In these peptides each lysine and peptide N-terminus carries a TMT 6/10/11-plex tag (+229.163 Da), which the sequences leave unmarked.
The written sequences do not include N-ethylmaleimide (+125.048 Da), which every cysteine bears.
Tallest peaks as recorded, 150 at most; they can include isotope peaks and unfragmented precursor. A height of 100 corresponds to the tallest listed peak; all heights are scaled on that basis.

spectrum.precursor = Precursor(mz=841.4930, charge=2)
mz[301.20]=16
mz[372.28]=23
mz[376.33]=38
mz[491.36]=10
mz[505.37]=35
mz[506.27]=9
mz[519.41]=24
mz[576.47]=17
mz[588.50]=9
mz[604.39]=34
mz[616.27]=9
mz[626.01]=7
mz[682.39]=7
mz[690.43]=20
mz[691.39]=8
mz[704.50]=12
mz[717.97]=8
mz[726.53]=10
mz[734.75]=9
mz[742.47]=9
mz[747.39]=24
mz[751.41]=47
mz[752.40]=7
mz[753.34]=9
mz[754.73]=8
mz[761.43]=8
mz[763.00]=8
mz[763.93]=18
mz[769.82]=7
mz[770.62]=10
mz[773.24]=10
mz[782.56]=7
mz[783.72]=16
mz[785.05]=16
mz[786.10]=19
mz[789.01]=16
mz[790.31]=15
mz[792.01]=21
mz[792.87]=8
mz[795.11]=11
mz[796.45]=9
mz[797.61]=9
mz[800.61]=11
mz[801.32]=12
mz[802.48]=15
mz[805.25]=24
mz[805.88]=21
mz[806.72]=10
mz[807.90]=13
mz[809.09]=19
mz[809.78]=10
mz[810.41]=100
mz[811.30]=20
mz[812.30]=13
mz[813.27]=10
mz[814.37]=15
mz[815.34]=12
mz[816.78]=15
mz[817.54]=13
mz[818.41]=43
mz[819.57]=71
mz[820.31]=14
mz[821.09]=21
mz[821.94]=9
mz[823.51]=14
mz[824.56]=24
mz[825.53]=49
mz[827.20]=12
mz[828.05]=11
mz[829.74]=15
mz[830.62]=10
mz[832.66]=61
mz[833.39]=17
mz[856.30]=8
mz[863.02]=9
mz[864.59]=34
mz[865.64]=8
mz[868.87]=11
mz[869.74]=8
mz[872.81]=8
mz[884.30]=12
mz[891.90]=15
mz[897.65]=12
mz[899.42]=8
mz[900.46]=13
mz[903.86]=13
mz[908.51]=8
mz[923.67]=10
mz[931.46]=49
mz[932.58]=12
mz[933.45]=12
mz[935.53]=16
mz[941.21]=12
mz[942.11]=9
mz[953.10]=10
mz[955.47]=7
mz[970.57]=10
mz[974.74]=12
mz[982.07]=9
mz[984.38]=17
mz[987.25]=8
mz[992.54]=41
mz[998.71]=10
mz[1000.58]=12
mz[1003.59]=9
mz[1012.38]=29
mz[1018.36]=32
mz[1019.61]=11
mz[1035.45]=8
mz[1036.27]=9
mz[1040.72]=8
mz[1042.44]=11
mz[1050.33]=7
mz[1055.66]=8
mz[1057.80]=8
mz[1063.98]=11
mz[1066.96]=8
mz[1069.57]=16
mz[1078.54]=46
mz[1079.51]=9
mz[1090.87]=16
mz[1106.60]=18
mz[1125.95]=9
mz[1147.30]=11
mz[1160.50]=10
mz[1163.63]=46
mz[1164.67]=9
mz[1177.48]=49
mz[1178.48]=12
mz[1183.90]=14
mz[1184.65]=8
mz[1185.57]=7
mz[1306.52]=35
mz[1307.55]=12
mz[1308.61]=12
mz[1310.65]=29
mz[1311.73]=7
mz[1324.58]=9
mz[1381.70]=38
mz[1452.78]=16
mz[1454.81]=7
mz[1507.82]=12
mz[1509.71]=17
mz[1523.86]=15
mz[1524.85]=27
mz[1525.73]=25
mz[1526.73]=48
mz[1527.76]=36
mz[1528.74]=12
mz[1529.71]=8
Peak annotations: [(301.20, "b1"), (372.28, "b2"), (376.33, "y1"), (491.36, "a3"), (505.37, "y2"), (506.27, "y2 isotope"), (519.41, "b3"), (604.39, "y3"), (682.39, "y11-H2O 2+"), (690.43, "b5"), (747.39, "b6"), (751.41, "y4"), (752.40, "y4 isotope"), (818.41, "b7"), (832.66, "prec-H2O 2+"), (864.59, "y5"), (865.64, "y5 isotope"), (931.46, "b8"), (932.58, "b8 isotope"), (935.53, "y6"), (992.54, "y7"), (1078.54, "b9"), (1079.51, "b9 isotope"), (1106.60, "y8"), (1163.63, "y9"), (1164.67, "y9 isotope"), (1177.48, "b10"), (1178.48, "b10 isotope"), (1306.52, "b11"), (1307.55, "b11 isotope"), (1310.65, "y10"), (1311.73, "y10 isotope"), (1381.70, "y11")]
Candidates, best first:
#1 AAFGNGALFVEK 99%
PTMs: only the fixed ones
Formula: C73[13C]8H126N16[15N]2O20
Theoretical neutral mass: 1680.9605 Da
Precursor mass error: +6.5 ppm
Bonds covered: 11 of 11
Cleavage: one end was not made by the enzyme
Order taken from the database: none

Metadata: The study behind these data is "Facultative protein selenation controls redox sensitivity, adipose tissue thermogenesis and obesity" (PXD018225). The biological material was derived from Mus musculus. Proteolysis was carried out with trypsin. Instrument = LTQ Orbitrap Velos; fragmentation = CID. Expect fragment mass errors of up to 0.5 m/z.